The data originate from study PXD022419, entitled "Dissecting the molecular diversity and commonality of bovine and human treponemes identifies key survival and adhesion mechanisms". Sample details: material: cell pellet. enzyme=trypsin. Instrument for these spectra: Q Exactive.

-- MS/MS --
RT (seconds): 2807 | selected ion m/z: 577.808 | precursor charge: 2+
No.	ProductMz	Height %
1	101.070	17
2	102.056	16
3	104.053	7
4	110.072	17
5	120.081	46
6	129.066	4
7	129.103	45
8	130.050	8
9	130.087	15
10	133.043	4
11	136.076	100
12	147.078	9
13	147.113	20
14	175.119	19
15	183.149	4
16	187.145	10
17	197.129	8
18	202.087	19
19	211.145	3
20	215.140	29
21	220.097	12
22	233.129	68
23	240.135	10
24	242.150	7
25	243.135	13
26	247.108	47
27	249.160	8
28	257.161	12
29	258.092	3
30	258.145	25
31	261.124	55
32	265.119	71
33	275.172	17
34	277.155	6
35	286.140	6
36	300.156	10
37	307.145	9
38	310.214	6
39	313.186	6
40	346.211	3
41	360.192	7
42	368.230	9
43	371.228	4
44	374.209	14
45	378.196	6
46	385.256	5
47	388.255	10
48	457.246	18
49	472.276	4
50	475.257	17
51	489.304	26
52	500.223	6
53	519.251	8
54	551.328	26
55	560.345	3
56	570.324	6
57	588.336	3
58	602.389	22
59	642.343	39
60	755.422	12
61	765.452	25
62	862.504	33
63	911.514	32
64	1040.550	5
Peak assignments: Y immonium (136.076); a2 (265.119); y1-H2O (129.103); y7 (862.504); y4 (489.304); y2-NH3 (258.145); y6 (765.452); y5 (602.389); y1 (147.113); internal-PYIT (475.257); y2 (275.172); Q immonium (101.070); a1 (102.056); y1-NH3 (130.087); internal-PYI (374.209); y2-H2O (257.161); y3 (388.255); y3-NH3 (371.228); y4-NH3 (472.276); internal-PYITL (588.336)
Best match: EYPYITLQK (confidence 0.99)
Formula: C55H83N11O16
Residues the ladder does not order: E1-Y2